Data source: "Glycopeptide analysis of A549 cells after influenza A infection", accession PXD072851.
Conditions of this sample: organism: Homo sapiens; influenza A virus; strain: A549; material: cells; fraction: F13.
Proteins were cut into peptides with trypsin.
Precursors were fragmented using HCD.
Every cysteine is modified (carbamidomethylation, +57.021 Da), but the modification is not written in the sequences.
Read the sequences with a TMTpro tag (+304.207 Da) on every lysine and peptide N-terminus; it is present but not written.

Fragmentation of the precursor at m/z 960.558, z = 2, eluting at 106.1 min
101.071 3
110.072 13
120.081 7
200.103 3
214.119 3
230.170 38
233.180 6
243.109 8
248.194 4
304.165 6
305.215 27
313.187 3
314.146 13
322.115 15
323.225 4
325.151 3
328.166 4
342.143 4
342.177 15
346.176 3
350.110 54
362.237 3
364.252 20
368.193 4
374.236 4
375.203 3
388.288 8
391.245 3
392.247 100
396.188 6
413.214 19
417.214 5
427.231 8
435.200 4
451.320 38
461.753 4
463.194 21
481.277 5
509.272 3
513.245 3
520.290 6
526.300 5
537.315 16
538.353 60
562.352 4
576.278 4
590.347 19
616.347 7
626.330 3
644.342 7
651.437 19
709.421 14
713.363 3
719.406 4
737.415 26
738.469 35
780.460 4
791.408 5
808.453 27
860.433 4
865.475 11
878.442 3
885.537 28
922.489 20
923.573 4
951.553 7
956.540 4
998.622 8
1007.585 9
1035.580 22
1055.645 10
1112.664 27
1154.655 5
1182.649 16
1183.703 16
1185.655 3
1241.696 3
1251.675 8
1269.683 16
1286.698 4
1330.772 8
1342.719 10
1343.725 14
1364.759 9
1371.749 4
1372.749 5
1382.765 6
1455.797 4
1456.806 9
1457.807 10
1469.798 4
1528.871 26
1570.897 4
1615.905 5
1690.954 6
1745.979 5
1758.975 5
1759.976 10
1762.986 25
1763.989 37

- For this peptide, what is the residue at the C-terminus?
  Lysine [K].

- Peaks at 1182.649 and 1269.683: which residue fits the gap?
  For a gap of 87.034, the match is serine (S), with residue mass 87.032.

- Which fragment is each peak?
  {"451.320": "y1", "538.353": "y2", "651.437": "y3", "738.469": "y4", "885.537": "y5", "998.622": "y6", "1055.645": "y7", "1112.664": "y8", "1183.703": "y9", "1330.772": "y10", "1528.871": "y12", "392.247": "b1", "590.347": "b3", "737.415": "b4", "808.453": "b5", "865.475": "b6", "922.489": "b7", "1035.580": "b8", "1182.649": "b9", "1269.683": "b10", "1382.765": "b11", "1469.798": "b12", "719.406": "b4-H2O", "1251.675": "b10-H2O", "1364.759": "b11-H2O", "364.252": "a1", "562.352": "a3", "709.421": "a4", "780.460": "a5", "1007.585": "a8", "1154.655": "a9", "951.553": "precursor-H2O 2+", "328.166": "int PTF-H2O", "346.176": "int PTF", "375.203": "int GGLF", "417.214": "int PTFA", "120.081": "imm F", "305.215": "cleaved tag"}

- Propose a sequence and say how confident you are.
  SPTFAGGLFSISK
Est. probability: 99%

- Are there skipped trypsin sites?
  None present.

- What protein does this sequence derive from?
  Polypeptide N-acetylgalactosaminyltransferase 6 (GALNT6, Q8NCL4, Homo sapiens), residues 351 to 363.

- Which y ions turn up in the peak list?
  y1, y2, y3, y4, y5, y6, y7, y8, y9, y10 and y12.

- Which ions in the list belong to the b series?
  b1, b3, b4, b5, b6, b7, b8, b9, b10, b11 and b12.